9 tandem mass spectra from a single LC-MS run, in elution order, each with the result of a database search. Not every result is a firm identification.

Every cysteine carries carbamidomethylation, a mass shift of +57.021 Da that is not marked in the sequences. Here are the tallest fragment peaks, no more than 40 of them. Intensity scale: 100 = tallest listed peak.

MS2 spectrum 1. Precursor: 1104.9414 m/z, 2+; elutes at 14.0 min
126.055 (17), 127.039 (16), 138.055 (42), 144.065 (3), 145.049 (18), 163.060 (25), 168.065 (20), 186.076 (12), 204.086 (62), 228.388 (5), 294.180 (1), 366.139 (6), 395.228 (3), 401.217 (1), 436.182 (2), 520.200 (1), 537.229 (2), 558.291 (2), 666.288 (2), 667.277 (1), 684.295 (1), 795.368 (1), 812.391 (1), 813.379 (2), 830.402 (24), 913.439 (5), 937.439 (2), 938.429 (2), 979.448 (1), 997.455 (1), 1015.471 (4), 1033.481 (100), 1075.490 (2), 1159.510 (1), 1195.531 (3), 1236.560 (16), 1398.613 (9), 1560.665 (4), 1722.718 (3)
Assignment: GTN[Glycan:HexNAc2Hex6]YTFK, 90%
Modifications: an N-glycan of composition HexNAc2Hex6 on N3; Theoretical neutral mass: 2207.8727 Da
What each peak is: 294.180 [y2]; 395.228 [y3]; 558.291 [y4]; 436.182 [b4]; 537.229 [b5]; 684.295 [b6]; 520.200 [b5-NH3]; 666.288 [b6-H2O]; 667.277 [b6-NH3]; 138.055 [oxonium HexNAc fragment]; 144.065 [oxonium HexNAc fragment]; 168.065 [oxonium HexNAc-2H2O]; 186.076 [oxonium HexNAc-H2O]; 204.086 [oxonium HexNAc]; 366.139 [oxonium HexHexNAc]; 830.402 [Y0]; 1033.481 [Y1]; 1236.560 [Y2]; 1398.613 [Y3]; 1560.665 [Y4]; 1722.718 [Y5]

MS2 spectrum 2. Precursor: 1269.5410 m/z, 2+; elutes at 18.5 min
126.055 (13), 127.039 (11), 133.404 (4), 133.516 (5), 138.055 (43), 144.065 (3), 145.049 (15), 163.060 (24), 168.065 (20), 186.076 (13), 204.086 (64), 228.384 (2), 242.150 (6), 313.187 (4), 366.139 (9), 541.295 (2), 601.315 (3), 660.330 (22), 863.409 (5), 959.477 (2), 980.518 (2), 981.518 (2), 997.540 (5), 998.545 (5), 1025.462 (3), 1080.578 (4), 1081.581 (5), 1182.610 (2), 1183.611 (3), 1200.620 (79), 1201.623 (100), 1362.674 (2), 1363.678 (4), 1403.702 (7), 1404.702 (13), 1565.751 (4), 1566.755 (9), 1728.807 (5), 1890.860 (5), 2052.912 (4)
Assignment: LQALDPAN[Glycan:HexNAc2Hex7]R, 90%
Modifications: an N-glycan of composition HexNAc2Hex7 on N8; Theoretical neutral mass: 2537.0638 Da
What each peak is: 242.150 [b2]; 313.187 [b3]; 541.295 [b5]; 138.055 [oxonium HexNAc fragment]; 144.065 [oxonium HexNAc fragment]; 168.065 [oxonium HexNAc-2H2O]; 186.076 [oxonium HexNAc-H2O]; 204.086 [oxonium HexNAc]; 366.139 [oxonium HexHexNAc]; 997.540 [Y0]; 1200.620 [Y1]; 1403.702 [Y2]; 1565.751 [Y3]; 998.545 [Y0 iso1]; 1201.623 [Y1 iso1]

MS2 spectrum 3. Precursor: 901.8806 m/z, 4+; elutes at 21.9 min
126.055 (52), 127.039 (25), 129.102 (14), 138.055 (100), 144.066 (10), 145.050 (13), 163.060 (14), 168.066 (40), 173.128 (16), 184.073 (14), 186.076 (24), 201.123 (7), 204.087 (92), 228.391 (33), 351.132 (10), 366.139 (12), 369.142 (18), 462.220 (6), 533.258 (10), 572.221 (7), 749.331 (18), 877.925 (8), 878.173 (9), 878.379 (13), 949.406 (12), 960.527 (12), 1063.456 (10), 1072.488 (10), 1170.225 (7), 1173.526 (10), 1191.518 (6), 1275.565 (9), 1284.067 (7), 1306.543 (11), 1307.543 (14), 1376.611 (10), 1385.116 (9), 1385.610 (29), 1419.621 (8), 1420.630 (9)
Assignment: unknown

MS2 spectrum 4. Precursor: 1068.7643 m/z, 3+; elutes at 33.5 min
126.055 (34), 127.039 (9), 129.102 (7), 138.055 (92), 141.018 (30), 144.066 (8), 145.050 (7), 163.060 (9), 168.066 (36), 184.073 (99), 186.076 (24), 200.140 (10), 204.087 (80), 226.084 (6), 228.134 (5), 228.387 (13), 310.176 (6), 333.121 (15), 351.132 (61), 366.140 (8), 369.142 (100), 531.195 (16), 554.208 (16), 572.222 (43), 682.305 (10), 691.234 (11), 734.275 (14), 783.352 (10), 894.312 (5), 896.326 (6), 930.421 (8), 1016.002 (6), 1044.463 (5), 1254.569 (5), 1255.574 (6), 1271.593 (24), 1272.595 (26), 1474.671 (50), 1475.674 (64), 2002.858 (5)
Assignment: NLN[Glycan:HexNAc4Hex6Fuc1]FTGAEDYK selected as M+2, 90%
Modifications: an N-glycan of composition HexNAc4Hex6Fuc1 on N3; Theoretical neutral mass: 3201.2753 Da
What each peak is: 310.176 [y2]; 682.305 [y6]; 783.352 [y7]; 930.421 [y8]; 1044.463 [y9]; 228.134 [b2]; 129.102 [y1-H2O]; 200.140 [a2]; 138.055 [oxonium HexNAc fragment]; 144.066 [oxonium HexNAc fragment]; 168.066 [oxonium HexNAc-2H2O]; 186.076 [oxonium HexNAc-H2O]; 204.087 [oxonium HexNAc]; 366.140 [oxonium HexHexNAc]; 1271.593 [Y0]; 1474.671 [Y1]; 1272.595 [Y0 iso1]; 1475.674 [Y1 iso1]

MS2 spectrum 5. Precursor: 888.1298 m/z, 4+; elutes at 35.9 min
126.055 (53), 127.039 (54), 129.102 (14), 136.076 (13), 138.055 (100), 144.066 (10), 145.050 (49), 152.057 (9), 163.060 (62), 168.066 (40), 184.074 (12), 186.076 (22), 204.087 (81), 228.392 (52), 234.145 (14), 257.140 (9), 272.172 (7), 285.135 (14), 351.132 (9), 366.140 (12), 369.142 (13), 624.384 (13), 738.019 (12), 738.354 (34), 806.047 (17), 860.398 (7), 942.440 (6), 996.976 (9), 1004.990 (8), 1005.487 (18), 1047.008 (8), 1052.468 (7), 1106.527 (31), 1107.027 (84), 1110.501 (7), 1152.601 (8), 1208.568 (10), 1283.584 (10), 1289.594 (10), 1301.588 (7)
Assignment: unknown

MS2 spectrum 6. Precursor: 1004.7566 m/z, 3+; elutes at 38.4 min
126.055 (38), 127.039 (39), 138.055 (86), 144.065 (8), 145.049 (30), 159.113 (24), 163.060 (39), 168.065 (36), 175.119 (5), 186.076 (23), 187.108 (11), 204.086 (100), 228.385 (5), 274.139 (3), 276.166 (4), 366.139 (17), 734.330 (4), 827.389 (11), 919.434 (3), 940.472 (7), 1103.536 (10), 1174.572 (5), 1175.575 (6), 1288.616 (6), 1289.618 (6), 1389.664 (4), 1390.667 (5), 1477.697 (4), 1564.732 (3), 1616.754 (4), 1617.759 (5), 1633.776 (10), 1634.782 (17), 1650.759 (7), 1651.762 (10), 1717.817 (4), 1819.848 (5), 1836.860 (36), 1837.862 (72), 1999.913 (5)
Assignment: SVSSSTNAYISN[Glycan:HexNAc2Hex6]FTR, 90%
Modifications: an N-glycan of composition HexNAc2Hex6 on N12; Theoretical neutral mass: 3011.2501 Da
What each peak is: 175.119 [y1]; 276.166 [y2]; 187.108 [b2]; 274.139 [b3]; 734.330 [b8]; 159.113 [a2]; 138.055 [oxonium HexNAc fragment]; 144.065 [oxonium HexNAc fragment]; 168.065 [oxonium HexNAc-2H2O]; 186.076 [oxonium HexNAc-H2O]; 204.086 [oxonium HexNAc]; 366.139 [oxonium HexHexNAc]; 1633.776 [Y0]; 1836.860 [Y1]; 1634.782 [Y0 iso1]; 1837.862 [Y1 iso1]

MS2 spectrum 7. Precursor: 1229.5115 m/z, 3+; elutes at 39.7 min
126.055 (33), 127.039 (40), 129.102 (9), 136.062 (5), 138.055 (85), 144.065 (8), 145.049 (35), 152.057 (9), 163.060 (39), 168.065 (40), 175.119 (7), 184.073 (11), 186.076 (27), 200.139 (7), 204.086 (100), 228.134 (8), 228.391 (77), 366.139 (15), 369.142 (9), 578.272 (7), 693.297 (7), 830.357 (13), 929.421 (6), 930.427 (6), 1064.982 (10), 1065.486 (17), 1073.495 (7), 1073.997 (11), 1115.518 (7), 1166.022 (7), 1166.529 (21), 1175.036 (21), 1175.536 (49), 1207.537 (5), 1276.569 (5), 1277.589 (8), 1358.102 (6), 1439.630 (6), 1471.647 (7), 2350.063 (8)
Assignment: no peptide assigned

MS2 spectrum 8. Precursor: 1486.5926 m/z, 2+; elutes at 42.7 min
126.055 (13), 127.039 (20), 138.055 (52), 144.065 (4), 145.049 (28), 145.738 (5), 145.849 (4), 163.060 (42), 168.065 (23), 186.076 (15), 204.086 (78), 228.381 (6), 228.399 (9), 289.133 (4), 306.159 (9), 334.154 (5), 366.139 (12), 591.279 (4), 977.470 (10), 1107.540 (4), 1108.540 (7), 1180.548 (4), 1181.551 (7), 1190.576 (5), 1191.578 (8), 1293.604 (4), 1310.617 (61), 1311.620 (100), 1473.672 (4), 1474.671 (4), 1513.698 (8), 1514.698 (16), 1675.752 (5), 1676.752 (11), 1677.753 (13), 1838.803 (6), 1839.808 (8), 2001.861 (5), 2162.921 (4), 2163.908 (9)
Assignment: unknown

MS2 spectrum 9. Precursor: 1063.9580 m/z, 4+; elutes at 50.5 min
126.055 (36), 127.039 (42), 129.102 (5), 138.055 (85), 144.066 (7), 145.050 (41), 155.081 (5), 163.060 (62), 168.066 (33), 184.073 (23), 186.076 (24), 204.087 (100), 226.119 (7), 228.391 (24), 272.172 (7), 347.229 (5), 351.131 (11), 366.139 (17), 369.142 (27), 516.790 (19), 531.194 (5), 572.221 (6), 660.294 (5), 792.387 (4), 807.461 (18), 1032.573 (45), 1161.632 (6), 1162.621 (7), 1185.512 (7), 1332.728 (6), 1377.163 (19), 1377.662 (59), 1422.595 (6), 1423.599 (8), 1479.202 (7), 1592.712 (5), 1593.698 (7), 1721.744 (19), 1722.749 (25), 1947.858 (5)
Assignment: no peptide assigned

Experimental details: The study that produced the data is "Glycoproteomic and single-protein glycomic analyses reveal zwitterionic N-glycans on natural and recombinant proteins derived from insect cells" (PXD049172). Species listed for the study: Spodoptera frugiperda and Trichoplusia ni. Sf9 cells grown 4 days in plain IPL-41 medium, lysed in urea, reduced, alkylated and trypsin-digested; C18-SPE cleanup, then IP-HILIC (TSK-Amide 80) glycopeptide fractionation; data-dependent nanoLC-ESI-MS/MS on an Orbitrap Exploris 480. The sample: strain: Sf9; material: whole cell lysate; medium: IPL-41 medium without additives; time: 4 days; extract: tryptic glycopeptides, IP-HILIC enriched; fraction: IP-HILIC fraction 35. The protease here was trypsin. Instrument | Orbitrap Exploris 480.